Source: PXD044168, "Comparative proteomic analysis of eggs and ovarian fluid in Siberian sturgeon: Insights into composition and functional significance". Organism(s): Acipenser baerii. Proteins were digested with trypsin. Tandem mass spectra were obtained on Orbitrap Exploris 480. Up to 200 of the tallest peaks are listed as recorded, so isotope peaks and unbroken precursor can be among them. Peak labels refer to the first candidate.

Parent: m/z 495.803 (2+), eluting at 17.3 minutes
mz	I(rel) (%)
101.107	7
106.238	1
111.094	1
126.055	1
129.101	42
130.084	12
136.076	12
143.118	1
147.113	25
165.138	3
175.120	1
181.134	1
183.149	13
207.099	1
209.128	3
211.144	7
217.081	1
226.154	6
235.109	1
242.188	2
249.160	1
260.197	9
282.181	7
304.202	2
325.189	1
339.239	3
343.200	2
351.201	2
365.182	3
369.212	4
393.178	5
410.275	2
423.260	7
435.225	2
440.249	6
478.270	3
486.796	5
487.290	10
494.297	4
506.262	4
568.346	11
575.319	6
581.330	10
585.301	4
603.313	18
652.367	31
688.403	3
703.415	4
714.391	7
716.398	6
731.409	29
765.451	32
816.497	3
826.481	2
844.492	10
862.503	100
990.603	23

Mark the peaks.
{"147.113": "y1 +K", "260.197": "y2 +I", "423.260": "y3 +Y", "581.330": "y5 +SA", "652.367": "y6 +A", "765.451": "y7 +L", "862.503": "y8 +P", "226.154": "b2 +KP", "339.239": "b3 +L", "410.275": "b4 +A", "249.160": "b5²⁺ +S", "568.346": "b6 +A", "731.409": "b7 +Y", "844.492": "b8 +I", "129.101": "y1-H2O", "130.084": "y1-NH3", "242.188": "y2-H2O", "209.128": "b2-NH3", "826.481": "b8-H2O", "101.107": "a1", "703.415": "a7", "816.497": "a8", "486.796": "precursor-H2O²⁺", "487.290": "precursor-NH3²⁺", "990.603": "precursor", "183.149": "internal PL-CO", "211.144": "internal PL", "235.109": "internal AY", "282.181": "internal PLA", "343.200": "internal LASA", "369.212": "internal PLAS", "393.178": "internal ASAY", "435.225": "internal SAYI", "440.249": "internal PLASA", "603.313": "internal PLASAY", "136.076": "imm(Y)"}

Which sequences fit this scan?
{"KPLASAYIK": 0.99}

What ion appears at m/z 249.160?
m/z: 249.160 | Ion: b5²⁺ | Description: the first 5 residues (KPLAS), charge 2+

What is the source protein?
Guanylate cyclase (EOD39_8564, A0A662YZ26, Acipenser ruthenus), residues 1966 to 1974 (shared; other genes: 1).

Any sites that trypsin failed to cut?
No missed cleavages.